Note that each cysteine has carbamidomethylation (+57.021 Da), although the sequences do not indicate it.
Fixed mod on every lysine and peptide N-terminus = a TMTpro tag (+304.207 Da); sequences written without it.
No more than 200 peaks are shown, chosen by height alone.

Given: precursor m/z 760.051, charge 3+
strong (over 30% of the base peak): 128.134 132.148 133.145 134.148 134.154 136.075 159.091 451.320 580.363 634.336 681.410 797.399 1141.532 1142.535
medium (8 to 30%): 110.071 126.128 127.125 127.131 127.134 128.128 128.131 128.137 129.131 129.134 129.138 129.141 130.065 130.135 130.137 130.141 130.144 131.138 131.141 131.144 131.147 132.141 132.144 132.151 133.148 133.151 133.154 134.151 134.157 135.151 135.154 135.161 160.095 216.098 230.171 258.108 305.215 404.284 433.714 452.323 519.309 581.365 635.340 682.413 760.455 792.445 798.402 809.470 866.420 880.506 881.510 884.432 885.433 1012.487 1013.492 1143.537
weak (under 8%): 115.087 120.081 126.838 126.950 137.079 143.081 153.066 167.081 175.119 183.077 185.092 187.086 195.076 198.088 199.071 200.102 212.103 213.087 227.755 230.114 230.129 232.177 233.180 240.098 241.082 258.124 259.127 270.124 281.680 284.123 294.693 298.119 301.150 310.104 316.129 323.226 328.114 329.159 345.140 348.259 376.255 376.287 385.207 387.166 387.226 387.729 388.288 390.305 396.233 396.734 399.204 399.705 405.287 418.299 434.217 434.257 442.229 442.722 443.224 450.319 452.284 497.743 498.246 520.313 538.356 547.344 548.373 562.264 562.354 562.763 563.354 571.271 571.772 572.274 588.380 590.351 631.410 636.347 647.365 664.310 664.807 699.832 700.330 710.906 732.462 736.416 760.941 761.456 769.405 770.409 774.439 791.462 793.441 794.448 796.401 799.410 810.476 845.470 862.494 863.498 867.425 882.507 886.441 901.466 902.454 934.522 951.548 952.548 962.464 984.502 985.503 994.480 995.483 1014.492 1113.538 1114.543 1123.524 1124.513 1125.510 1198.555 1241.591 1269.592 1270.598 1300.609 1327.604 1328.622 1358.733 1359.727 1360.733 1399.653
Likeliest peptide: VDDYSQEWAAQTEK
Posterior probability: 0.99
Other possibilities: none
Modifications: only the fixed ones | Theoretical neutral mass: 2277.1410 Da | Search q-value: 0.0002
Peak labels:
ion	m/z
int. AA-CO	115.087
reporter ion	126.128
reporter ion	127.125
reporter ion	127.131
reporter ion	127.134
reporter ion	128.128
reporter ion	128.131
reporter ion	128.134
reporter ion	128.137
reporter ion	129.131
reporter ion	129.134
reporter ion	129.138
reporter ion	129.141
reporter ion	130.135
reporter ion	130.137
reporter ion	130.141
reporter ion	130.144
reporter ion	131.138
reporter ion	131.141
reporter ion	131.144
reporter ion	131.147
reporter ion	132.141
reporter ion	132.144
reporter ion	132.148
reporter ion	132.151
reporter ion	133.145
reporter ion	133.148
reporter ion	133.151
reporter ion	133.154
reporter ion	134.148
reporter ion	134.151
reporter ion	134.154
reporter ion	134.157
reporter ion	135.151
reporter ion	135.154
reporter ion	135.161
Y immonium	136.075
Y immonium 13C	137.079
int. AA	143.081
W immonium	159.091
W immonium 13C	160.095
int. SQ-H2O	198.088
int. AQ	200.102
int. QT-H2O	212.103
int. SQ	216.098
int. QT	230.114
int. WA-CO	230.129
int. QE-H2O	240.098
int. QE	258.108
int. WA	258.124
y2-H2O++	281.680
int. EW-H2O	298.119
int. AQT	301.150
intact tag	305.215
int. EW	316.129
int. WAA	329.159
int. SQE	345.140
a1+	376.287
int. EWA	387.166
y4-H2O++	396.233
b1+	404.284
b1+ 13C	405.287
y1+	451.320
y1+ 13C	452.323
b2+	519.309
b2+ 13C	520.313
y2-H2O+	562.354
y2-H2O+ 13C	563.354
y2+	580.363
y2+ 13C	581.365
b3+	634.336
b3+ 13C	635.340
b3+ 13C2	636.347
y3+	681.410
y3+ 13C	682.413
a4+	769.405
a4+ 13C	770.409
y4-H2O+	791.462
y4-NH3+	792.445
b4+	797.399
b4+ 13C	798.402
b4+ 13C2	799.410
y4+	809.470
y4+ 13C	810.476
y5-H2O+	862.494
b5-H2O+	866.420
b5-H2O+ 13C	867.425
y5+	880.506
y5+ 13C	881.510
y5+ 13C2	882.507
b5+	884.432
b5+ 13C	885.433
b5+ 13C2	886.441
y6-NH3+	934.522
y6+	951.548
y6+ 13C	952.548
a6+	984.502
a6+ 13C	985.503
b6-H2O+	994.480
b6-H2O+ 13C	995.483
b6+	1012.487
b6+ 13C	1013.492
b6+ 13C2	1014.492
a7+	1113.538
a7+ 13C	1114.543
b7-H2O+	1123.524
b7-NH3+	1124.513
b7-NH3+ 13C	1125.510
b7+	1141.532
b7+ 13C	1142.535
b7+ 13C2	1143.537
b8+	1327.604

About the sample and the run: Source species: Homo sapiens. Conditions of this sample: material: cells. Proteolysis was carried out with trypsin. Fragmentation mode: HCD.